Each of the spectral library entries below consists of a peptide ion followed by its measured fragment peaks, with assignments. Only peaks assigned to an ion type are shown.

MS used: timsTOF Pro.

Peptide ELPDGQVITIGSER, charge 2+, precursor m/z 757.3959
243.135|3 b2+
340.187|3 b3+
398.168|7 internal PDGQ
448.215|27 y4+
497.237|5 internal PDGQV
561.299|15 y5+
610.319|5 internal PDGQVI
627.815|5 y12-NH3++
636.332|100 y12++
662.346|30 y6+
692.878|3 y13++
721.348|6 b7-H2O+
748.387|3 prec-H2O++
775.430|26 y7+
834.442|4 b8-H2O+
852.440|5 b8+
953.481|3 b9+
1041.569|3 y10-H2O+
Match confidence: 99%